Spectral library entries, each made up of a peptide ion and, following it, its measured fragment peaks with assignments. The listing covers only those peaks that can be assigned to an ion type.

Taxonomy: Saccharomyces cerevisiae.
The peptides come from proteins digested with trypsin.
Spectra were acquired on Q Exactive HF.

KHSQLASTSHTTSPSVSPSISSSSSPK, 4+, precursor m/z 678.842
-----
  226.155 ... 14 (y2-H2O)
  244.165 ... 73 (y2)
  266.161 ... 24 (b2)
  331.195 ... 18 (y3)
  488.750 ... 72 (y10^2+)
  505.259 ... 19 (y5)
  589.799 ... 15 (b11^2+)
  592.294 ... 45 (y6)
  631.314 ... 17 (b12-H2O^2+)
  640.316 ... 14 (b12^2+)
  674.831 ... 58 (b13-H2O^2+)
  683.837 ... 47 (b13^2+)
  766.875 ... 76 (b15-H2O^2+)
  775.880 ... 44 (b15^2+)
  792.410 ... 62 (y8)
  825.416 ... 22 (b16^2+)
  859.928 ... 21 (b17-H2O^2+)
  860.419 ... 24 (b17-NH3^2+)
  868.926 ... 16 (b17^2+)
  869.433 ... 19 (b17^2+ iso1)
  879.439 ... 79 (y9)
  958.474 ... 16 (y10-H2O)
  976.492 ... 100 (y10)
  1063.521 ... 20 (y11)
-----
Chance of being right: 0.99